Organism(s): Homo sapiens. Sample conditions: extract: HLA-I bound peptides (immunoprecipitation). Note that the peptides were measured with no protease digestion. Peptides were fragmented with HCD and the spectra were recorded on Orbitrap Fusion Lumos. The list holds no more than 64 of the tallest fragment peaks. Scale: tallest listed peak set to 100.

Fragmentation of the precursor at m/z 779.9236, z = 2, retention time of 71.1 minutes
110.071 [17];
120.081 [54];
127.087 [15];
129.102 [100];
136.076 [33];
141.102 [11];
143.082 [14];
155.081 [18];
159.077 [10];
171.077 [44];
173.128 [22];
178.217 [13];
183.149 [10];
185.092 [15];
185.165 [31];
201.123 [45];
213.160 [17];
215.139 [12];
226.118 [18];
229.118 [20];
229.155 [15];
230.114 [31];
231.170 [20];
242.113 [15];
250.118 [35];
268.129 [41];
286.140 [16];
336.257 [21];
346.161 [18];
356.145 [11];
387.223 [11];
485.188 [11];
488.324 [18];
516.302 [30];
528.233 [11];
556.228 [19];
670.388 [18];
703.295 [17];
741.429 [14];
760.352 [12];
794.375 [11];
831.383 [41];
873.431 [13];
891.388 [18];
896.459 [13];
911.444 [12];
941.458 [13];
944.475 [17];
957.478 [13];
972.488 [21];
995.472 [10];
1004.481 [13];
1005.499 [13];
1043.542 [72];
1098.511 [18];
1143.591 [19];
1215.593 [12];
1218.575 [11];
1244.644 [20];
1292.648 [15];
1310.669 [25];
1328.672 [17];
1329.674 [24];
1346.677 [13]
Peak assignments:
231.170 → y2 +VL
516.302 → y5 +PST
1218.575 → y11
1346.677 → y12 +K
213.160 → b2 +VI
488.324 → b4 +KF
1043.542 → b9
1328.672 → b12 +PST
1329.674 → y12-NH3
1310.669 → b12-H2O
185.165 → a2
268.129 → internal PST-H2O
286.140 → internal PST
356.145 → internal PEE
485.188 → internal PEEE
556.228 → internal PEEEA
120.081 → Imm-F
Top candidate: VIKFPEEEAPSTVL (confidence 90%)
Modified residues: none
Elemental formula: C72H115N15O23
Monoisotopic mass: 1557.8290 Da
Precursor error: +2.3 ppm
Protein match: Dolichyl-diphosphooligosaccharide--protein glycosyltransferase subunit 2 (RPN2, P04844)
Protein positions: 502-515
Measured neutral mass: 1557.833 Da
Order not fixed by the main ion series: V1-I2, P5-A9, P10-T12, V13-L14